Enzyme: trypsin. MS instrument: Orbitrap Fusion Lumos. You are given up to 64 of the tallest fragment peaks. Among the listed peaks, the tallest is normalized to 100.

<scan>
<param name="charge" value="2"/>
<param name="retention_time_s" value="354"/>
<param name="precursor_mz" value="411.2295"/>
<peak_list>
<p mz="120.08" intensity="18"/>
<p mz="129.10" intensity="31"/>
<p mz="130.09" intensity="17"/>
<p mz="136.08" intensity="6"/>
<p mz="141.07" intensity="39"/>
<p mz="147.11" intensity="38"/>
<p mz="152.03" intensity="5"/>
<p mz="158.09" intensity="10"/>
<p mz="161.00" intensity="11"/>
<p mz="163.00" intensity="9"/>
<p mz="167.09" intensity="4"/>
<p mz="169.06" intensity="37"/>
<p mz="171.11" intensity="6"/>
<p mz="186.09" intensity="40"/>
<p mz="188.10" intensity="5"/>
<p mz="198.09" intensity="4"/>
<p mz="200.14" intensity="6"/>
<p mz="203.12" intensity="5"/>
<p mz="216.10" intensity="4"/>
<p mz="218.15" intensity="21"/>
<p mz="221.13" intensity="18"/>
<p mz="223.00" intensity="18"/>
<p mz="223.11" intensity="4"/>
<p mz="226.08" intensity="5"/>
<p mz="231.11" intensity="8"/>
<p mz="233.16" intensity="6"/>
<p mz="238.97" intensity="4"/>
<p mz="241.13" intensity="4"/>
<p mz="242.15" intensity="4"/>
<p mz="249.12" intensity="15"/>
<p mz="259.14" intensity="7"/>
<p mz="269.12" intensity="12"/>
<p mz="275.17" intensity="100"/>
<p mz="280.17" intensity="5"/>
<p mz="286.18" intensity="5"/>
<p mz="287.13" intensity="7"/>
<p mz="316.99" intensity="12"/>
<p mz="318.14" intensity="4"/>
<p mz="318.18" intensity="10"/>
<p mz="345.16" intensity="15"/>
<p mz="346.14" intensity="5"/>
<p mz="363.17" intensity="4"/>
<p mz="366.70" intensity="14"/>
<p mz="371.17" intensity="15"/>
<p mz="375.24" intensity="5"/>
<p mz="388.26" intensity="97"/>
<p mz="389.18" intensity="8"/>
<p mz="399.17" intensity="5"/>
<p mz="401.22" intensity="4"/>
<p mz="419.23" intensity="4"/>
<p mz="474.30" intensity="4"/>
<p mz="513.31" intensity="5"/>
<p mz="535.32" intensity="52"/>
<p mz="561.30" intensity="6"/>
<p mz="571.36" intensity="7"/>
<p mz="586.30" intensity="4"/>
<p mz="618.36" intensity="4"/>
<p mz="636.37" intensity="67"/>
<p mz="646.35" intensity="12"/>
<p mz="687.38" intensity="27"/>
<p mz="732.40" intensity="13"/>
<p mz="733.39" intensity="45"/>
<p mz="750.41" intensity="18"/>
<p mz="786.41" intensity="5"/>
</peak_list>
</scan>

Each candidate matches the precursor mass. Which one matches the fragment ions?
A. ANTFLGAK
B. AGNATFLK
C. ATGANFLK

Chosen: A (ANTFLGAK). b and y ions matched to peaks: 9 for A, 2 for B and 2 for C.

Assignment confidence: 99%
Annotated peaks:
- 275.17: y_3
- 388.26: y_4
- 636.37: y_6
- 535.32: y_5
- 733.39: y_7-NH3
- 186.09: b_2
- 147.11: y_1
- 169.06: b_2-NH3
- 129.10: y_1-H2O
- 218.15: y_2
- 120.08: immonium F
- 221.13: internal TF-CO
- 750.41: y_7
- 130.09: y_1-NH3
- 249.12: internal TF
- 345.16: internal NTF-H2O
- 366.70: y_7-H2O++
- 732.40: y_7-H2O
- 269.12: b_3-H2O
- 158.09: a_2
- 318.18: internal FLG
- 231.11: internal TF-H2O
- 287.13: b_3
- 200.14: y_2-H2O
- 171.11: internal LG
- 188.10: internal NT-CO
- 216.10: internal NT
- 419.23: internal TFLG
- 586.30: b_6-H2O
- 198.09: internal NT-H2O
- 618.36: y_6-H2O
- 363.17: internal NTF
- 242.15: internal LGA